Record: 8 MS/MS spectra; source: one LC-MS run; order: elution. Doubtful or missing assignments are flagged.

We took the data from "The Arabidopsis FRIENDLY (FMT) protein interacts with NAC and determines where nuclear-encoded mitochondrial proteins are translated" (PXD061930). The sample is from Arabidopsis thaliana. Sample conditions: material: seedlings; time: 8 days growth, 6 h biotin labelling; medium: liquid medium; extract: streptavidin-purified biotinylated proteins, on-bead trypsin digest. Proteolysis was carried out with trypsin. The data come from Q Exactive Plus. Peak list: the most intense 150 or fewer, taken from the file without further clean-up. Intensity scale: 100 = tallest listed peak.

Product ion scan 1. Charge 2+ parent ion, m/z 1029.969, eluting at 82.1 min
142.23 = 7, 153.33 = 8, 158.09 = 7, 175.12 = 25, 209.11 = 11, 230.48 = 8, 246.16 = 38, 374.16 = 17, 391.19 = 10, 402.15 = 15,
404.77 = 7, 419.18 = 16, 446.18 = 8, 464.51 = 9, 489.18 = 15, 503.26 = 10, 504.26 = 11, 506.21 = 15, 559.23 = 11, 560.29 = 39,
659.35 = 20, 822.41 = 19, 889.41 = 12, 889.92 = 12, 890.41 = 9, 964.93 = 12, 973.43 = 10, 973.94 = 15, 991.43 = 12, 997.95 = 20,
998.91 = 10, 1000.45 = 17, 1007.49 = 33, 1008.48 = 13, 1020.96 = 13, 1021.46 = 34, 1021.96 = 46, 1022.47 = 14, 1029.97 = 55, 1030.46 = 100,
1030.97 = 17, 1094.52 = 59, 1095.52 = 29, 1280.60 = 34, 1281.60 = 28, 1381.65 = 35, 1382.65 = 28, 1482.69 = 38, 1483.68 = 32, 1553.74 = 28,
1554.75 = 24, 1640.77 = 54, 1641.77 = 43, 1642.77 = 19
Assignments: no assignments
ID: unknown

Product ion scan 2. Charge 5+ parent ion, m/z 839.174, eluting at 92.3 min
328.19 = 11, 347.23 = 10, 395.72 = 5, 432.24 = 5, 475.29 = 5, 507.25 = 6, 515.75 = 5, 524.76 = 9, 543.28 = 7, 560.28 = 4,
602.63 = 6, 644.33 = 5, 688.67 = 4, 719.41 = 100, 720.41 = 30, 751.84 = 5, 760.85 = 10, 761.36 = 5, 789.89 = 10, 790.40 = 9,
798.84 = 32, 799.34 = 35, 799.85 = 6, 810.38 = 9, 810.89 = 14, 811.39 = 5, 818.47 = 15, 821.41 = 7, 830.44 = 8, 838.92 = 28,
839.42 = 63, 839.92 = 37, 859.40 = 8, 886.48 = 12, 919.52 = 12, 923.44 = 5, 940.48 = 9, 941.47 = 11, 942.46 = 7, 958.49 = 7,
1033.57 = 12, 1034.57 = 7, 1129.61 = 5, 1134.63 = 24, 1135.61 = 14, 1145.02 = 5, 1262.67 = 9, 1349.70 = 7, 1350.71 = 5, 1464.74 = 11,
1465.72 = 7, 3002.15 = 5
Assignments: no assignments
ID: no confident match

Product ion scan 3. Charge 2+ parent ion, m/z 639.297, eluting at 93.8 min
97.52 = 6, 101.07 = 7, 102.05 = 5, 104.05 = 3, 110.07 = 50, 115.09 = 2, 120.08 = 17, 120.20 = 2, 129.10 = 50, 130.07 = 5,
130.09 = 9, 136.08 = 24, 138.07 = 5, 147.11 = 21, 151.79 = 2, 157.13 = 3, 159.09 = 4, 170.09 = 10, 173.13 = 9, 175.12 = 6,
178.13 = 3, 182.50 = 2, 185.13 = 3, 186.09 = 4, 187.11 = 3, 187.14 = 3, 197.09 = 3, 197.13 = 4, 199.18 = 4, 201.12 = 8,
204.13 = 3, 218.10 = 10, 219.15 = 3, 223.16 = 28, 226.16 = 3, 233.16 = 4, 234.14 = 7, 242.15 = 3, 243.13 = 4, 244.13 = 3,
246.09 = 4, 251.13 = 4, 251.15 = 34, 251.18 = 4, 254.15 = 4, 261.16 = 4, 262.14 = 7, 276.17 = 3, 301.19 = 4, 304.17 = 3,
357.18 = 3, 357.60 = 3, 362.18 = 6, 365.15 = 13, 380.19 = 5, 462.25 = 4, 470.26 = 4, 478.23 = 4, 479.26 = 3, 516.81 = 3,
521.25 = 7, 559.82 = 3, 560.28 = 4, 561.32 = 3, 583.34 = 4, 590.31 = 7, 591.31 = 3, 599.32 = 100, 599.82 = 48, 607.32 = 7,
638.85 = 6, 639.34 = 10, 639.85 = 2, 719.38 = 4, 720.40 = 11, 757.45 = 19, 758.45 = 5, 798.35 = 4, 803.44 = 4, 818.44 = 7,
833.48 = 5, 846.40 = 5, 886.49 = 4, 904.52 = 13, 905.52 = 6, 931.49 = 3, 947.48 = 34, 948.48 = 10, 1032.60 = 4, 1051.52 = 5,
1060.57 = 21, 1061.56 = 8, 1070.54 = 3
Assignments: no assignments
ID: unknown

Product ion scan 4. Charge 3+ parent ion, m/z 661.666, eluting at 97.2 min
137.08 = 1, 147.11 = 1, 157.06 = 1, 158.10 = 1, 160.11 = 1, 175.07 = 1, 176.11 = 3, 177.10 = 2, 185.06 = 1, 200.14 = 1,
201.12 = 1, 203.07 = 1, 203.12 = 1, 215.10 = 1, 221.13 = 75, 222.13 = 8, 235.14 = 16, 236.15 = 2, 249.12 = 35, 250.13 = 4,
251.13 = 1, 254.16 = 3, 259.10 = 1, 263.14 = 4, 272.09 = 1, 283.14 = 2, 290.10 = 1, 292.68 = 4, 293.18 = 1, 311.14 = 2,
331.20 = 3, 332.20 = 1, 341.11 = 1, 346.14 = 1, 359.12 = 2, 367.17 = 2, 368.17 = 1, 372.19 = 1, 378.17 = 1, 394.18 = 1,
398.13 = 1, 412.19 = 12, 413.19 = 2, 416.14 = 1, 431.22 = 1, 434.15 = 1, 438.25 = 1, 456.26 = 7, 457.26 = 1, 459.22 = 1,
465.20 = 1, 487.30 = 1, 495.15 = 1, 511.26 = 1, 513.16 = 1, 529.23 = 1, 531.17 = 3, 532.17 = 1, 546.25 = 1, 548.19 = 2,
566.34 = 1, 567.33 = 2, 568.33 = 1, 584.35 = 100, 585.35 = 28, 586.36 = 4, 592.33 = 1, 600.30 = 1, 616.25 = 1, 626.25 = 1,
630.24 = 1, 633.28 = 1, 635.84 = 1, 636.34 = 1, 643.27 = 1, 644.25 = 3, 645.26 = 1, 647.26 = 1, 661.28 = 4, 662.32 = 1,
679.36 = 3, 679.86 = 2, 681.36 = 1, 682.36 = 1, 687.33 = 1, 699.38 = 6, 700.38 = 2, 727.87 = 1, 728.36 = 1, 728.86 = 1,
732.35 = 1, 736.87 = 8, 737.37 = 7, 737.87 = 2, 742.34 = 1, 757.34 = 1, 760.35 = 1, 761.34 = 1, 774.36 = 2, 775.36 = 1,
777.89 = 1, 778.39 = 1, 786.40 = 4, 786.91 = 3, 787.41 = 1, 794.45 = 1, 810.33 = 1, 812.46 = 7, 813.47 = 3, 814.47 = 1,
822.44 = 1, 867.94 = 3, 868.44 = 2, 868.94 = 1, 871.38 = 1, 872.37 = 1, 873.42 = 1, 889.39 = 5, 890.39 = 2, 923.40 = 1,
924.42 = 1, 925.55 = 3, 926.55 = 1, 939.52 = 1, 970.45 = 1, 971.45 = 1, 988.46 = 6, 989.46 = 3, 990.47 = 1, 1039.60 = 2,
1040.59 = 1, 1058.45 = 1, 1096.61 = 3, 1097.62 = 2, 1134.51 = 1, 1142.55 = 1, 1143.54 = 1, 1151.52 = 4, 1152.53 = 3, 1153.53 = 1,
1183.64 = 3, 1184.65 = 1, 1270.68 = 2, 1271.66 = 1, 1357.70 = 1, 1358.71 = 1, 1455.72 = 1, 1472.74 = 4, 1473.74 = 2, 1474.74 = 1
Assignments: no assignments
ID: no confident match

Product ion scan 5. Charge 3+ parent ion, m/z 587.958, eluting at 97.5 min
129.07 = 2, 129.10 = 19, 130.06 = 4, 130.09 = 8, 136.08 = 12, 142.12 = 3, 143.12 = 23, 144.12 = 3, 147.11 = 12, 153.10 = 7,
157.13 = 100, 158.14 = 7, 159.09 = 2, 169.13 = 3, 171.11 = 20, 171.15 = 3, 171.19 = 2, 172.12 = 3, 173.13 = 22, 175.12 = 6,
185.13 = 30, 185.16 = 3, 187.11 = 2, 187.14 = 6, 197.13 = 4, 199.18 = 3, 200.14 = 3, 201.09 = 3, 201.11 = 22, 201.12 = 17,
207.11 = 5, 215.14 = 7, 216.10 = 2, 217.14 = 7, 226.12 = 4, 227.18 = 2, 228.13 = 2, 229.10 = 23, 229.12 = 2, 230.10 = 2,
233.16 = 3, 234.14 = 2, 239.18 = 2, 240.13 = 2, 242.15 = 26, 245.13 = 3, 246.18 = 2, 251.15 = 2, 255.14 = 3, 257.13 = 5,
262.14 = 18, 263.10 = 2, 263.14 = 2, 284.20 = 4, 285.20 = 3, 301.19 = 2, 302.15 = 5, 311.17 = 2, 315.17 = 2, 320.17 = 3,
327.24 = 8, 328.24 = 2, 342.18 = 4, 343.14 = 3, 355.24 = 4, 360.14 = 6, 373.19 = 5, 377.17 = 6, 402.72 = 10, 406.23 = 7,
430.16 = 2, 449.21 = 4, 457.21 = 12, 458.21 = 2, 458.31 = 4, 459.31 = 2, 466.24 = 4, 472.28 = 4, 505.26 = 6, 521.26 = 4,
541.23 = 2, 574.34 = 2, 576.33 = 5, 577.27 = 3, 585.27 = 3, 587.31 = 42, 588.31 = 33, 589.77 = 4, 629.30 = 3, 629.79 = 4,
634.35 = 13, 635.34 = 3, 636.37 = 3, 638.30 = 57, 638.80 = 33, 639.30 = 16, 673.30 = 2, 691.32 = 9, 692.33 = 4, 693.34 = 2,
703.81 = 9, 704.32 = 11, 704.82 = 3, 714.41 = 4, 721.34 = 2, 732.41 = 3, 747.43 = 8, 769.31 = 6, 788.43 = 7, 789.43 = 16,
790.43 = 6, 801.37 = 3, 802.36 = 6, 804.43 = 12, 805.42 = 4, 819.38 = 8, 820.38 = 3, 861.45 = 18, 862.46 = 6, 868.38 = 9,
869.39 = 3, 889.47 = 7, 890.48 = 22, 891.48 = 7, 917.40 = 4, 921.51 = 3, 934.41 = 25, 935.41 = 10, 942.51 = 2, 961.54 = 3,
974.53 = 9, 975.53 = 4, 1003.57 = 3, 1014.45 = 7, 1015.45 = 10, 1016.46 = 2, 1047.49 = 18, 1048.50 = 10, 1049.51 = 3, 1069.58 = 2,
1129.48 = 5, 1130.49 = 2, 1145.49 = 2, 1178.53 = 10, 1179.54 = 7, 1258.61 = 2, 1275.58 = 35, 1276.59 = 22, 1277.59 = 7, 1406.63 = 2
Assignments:
  147.11 y1 +K
  234.14 y2 +S
  406.23 y4 +TA
  521.26 y5 +D
  634.35 y6 +L
  747.43 y7 +I
  769.31 b7
  868.38 b8 +V
  1015.45 b9 +F
  129.10 y1-H2O
  130.09 y1-NH3
  869.39 b8 M+1
ID: SSLNHDDVFILDTASK [good]
Formula: C76H120N20O28
Calculated mass: 1760.8581 Da
Cleavages seen: 8 of 15
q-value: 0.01
Probably mixed in: AIGLMPMIDQGEKDDK (3+), giving b2 185.13, b3 242.15, y2 262.14, b4 355.24, y3 377.17, y4 505.26, y6 691.32, y7 819.38, y8 934.41, y9 1047.49, y10 1178.53, y11 1275.58, y12 1406.63

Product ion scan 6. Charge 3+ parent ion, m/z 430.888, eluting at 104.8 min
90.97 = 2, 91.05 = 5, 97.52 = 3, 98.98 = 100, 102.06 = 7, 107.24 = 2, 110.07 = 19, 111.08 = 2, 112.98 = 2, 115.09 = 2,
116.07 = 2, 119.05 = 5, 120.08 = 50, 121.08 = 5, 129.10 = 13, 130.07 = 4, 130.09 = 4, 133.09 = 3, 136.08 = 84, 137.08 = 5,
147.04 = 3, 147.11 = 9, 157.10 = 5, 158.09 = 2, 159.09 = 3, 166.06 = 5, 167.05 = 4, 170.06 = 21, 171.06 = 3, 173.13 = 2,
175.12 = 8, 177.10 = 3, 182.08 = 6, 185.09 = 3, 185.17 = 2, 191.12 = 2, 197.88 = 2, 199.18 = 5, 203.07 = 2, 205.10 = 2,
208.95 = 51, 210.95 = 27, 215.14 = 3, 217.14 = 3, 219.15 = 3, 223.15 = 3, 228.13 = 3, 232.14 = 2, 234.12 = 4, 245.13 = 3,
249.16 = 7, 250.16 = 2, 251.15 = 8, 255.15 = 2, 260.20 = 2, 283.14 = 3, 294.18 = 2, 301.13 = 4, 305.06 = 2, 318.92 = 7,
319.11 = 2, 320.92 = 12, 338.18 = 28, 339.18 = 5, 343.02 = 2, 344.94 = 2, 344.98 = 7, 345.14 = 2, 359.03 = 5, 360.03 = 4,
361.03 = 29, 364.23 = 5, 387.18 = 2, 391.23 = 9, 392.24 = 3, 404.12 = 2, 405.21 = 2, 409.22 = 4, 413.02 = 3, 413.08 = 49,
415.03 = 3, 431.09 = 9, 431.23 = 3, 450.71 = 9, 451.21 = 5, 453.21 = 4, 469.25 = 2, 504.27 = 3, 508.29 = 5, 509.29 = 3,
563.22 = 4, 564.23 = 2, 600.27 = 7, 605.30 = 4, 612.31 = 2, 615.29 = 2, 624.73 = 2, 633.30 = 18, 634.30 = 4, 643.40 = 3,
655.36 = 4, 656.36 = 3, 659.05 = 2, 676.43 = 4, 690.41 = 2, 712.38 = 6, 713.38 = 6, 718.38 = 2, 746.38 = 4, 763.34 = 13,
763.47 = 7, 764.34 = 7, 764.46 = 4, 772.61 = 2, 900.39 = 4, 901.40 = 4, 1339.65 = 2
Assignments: no assignments
ID: not identified

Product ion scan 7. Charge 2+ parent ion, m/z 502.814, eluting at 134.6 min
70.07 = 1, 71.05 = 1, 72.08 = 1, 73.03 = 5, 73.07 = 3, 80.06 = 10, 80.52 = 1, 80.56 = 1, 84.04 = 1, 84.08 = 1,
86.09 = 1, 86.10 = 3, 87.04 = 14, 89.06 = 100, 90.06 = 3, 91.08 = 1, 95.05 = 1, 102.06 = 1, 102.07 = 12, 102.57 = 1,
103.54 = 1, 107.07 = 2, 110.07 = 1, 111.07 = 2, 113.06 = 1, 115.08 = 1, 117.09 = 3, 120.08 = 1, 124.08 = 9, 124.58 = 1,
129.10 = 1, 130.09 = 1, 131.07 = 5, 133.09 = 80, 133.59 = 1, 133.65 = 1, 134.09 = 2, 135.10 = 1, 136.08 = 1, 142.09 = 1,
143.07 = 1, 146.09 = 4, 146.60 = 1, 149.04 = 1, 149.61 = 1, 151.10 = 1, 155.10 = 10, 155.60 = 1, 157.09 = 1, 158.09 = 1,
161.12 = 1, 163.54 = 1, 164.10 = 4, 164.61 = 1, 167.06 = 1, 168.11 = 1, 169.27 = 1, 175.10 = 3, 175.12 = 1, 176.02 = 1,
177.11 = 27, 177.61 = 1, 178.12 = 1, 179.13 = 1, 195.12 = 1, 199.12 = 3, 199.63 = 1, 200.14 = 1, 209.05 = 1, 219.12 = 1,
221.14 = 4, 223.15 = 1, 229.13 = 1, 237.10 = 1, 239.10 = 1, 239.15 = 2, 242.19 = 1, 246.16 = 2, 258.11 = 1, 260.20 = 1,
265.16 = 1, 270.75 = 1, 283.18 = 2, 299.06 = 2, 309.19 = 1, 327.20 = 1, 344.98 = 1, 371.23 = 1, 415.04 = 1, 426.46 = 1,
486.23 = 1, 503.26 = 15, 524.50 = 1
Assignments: no assignments
ID: no reliable match

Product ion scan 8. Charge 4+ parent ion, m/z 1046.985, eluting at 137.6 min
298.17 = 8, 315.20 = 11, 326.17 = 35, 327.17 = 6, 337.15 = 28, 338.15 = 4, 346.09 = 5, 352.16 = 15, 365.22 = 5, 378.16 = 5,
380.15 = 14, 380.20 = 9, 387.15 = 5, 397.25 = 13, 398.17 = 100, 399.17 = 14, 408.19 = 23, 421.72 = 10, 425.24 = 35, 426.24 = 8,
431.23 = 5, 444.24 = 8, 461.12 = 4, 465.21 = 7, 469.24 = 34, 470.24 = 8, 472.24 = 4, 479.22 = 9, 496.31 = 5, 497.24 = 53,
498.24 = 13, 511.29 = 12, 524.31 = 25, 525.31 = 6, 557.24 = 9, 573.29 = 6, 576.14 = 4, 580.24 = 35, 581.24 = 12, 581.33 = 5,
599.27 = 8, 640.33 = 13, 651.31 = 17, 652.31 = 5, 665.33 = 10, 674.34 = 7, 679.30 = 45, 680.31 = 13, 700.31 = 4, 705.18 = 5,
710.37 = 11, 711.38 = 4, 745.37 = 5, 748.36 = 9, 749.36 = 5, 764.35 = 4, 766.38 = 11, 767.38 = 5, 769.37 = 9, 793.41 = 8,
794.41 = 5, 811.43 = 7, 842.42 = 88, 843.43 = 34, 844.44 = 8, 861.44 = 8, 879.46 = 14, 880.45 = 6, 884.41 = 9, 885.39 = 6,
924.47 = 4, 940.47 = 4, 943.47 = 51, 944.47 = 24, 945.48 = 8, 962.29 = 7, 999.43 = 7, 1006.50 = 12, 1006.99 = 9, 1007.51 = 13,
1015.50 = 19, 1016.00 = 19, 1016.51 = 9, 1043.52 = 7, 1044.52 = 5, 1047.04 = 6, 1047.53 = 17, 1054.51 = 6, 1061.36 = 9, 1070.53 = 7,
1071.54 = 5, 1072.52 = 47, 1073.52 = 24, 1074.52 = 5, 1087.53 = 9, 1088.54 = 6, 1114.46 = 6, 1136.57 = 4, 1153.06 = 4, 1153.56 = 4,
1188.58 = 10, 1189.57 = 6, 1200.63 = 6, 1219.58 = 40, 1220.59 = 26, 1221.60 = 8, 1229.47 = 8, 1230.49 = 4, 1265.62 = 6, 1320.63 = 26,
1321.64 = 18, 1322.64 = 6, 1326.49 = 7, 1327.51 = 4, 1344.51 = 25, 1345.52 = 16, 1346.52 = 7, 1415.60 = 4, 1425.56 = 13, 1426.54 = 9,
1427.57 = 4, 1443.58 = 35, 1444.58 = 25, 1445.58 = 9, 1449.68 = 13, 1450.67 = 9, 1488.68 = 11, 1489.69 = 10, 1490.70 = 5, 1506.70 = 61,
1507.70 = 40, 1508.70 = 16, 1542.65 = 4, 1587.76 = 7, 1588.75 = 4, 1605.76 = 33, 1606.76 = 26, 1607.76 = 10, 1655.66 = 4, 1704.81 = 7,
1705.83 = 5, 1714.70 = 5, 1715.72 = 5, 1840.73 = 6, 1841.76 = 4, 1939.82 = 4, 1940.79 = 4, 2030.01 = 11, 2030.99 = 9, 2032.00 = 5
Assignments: no assignments
ID: unknown